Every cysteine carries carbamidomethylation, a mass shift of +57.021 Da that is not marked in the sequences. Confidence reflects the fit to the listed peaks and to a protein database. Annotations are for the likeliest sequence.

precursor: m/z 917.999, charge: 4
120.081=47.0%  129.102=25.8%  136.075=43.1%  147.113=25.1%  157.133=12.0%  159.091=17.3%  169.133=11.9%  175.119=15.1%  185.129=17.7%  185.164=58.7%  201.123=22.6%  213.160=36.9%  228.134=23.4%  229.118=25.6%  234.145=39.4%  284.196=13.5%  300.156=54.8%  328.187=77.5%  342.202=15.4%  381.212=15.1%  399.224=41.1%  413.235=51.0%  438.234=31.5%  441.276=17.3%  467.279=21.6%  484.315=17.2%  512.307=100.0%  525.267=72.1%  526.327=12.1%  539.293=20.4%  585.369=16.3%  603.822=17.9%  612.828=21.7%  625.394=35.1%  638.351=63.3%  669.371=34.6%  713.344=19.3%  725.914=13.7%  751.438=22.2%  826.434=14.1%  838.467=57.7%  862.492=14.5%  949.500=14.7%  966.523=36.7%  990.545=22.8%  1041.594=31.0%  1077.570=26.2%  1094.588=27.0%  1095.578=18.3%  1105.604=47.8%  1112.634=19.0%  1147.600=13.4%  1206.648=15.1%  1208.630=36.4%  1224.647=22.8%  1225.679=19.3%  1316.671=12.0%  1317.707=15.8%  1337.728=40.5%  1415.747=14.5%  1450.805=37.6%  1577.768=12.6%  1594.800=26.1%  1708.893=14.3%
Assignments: 147.11: y1 +K, 234.15: y2 +S, 381.21: y3 +F, 438.23: y4 +G, 525.27: y5 +S, 638.35: y6 +L, 751.44: y7 +I, 838.47: y8 +S, 966.52: y9 +Q, 1094.59: y10 +Q, 1208.63: y11 +N, 213.16: b2 +VL, 328.19: b3 +D, 441.28: b4 +L, 512.31: b5 +A, 625.39: b6 +I, 129.10: y1-H2O, 949.50: y9-NH3, 1577.77: y15-NH3, 185.16: a2, 484.32: a5, 157.13: LA-CO internal, 185.13: LA internal, 201.12: LS internal, 229.12: LD internal, 300.16: DLA internal, 342.20: LDL internal, 120.08: imm F
Ranking:
- VLDLAIPVNRPGQIQSFLLSGNQNQQSILSGFSK [0.50]
- VLDLAIPVNRPGQLQSFLLSGNQNQQSILSGFSK [0.50]
The sequence fits with Ile and with Leu.
Observed mass: 3667.967 Da

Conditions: Protease used: trypsin. Instrument: Q Exactive HF, HCD.